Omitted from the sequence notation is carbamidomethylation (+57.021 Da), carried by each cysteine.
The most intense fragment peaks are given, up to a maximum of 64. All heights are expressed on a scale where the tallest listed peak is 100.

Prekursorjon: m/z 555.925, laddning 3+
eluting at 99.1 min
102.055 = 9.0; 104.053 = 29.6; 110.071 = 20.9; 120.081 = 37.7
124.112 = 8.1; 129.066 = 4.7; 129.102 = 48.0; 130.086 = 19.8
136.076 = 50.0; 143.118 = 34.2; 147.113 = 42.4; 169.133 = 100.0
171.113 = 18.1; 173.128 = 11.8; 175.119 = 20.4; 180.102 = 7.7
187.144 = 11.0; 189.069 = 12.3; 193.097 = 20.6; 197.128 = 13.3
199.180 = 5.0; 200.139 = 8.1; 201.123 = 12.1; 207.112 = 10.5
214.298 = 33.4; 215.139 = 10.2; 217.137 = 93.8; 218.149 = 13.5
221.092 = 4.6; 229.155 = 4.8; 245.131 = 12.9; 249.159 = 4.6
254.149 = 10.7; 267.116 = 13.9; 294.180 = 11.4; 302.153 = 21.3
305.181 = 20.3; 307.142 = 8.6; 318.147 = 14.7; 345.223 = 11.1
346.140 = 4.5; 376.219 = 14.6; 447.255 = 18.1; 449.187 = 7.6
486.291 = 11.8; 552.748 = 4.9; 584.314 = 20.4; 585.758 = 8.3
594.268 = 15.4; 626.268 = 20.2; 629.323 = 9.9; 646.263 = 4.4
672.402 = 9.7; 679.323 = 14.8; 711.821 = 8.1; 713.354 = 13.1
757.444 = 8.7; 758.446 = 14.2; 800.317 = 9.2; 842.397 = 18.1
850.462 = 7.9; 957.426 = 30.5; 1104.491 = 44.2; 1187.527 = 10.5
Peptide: IMGLM(+15.99)FDEEHAASAK
Chance of being right: 99%
PTMs: oxidation on M5 | Elemental formula: C71H112N18O24S2 | Calculated monoisotopic mass: 1664.7538 Da | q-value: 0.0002 | Precursor neutral mass: 1664.753 Da
Peak identities: imm E at 102.055, imm M at 104.053, imm H at 110.071, imm F at 120.081, y1-H2O at 129.102, y1-NH3 at 130.086, int. GL-CO at 143.118, y1 at 147.113, int. GL at 171.113, y4-NH3 2+ at 180.102, int. MG at 189.069, y2-H2O at 200.139, y2-NH3 at 201.123, a2 at 217.137, y2 at 218.149, b2 at 245.131, b3 at 302.153, y3 at 305.181, int. GLM(+15.99) at 318.147, y4 at 376.219, y5 at 447.255, int. MGLM(+15.99) at 449.187, y10 2+ at 552.748, y6 at 584.314, y11-CH4SO 2+ at 594.268, y11 2+ at 626.268, y7 at 713.354, y8 at 842.397, y9 at 957.426, y10 at 1104.491, y11-CH4SO at 1187.527

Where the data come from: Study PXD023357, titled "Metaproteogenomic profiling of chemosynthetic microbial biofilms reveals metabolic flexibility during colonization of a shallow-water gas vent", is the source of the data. Experimental condition: organism: microbial mat metagenome (Epsilon- and Gammaproteobacteria); material: filamentous microbial biofilm; setting: shallow-water marine gas vent, about 3 m depth; extract: total protein, Laemmli buffer and urea, in-gel trypsin digest; method: label-free nanoLC-MS/MS, C18, Q Exactive HF, data-dependent acquisition. The digest was prepared with trypsin.